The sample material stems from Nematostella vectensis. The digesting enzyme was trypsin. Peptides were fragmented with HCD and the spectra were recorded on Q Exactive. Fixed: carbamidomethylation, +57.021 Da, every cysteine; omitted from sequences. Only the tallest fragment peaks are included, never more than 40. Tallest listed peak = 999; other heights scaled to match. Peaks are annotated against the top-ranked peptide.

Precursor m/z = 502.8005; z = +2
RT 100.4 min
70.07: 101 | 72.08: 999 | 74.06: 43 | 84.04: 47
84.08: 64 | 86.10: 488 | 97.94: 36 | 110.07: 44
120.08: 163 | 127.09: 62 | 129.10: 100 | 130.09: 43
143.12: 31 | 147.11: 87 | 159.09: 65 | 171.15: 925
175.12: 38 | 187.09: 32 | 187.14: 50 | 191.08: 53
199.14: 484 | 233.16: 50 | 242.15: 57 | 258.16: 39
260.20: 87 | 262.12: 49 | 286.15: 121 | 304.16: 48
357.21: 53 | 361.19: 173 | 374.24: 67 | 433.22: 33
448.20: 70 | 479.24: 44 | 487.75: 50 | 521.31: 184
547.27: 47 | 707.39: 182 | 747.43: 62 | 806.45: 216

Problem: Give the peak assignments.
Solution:
* 147.11 = y_1 +K
* 260.20 = y_2 +I
* 374.24 = y_3 +N
* 521.31 = y_4 +F
* 707.39 = y_5 +W
* 806.45 = y_6 +V
* 199.14 = b_2 +VV
* 129.10 = y_1-H2O
* 130.09 = y_1-NH3
* 357.21 = y_3-NH3
* 171.15 = a_2
* 258.16 = internal VW-CO
* 262.12 = internal FN
* 286.15 = internal VW
* 433.22 = internal VWF
* 448.20 = internal WFN
* 547.27 = internal VWFN
* 72.08 = Imm-V
* 84.08 = Imm-K-NH3
* 86.10 = Imm-L/I
* 120.08 = Imm-F
* 159.09 = Imm-W

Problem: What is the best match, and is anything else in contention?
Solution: VVVWFNIK
Conf.: 99%

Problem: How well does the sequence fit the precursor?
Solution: That is an error of +1.0 ppm, since the calculated m/z is 502.8000.

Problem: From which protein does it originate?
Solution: Neurexin-4 (NEMVEDRAFT_v1g240263, A7RRW5), residues 762 to 769 (other genes whose proteins hold it: 1).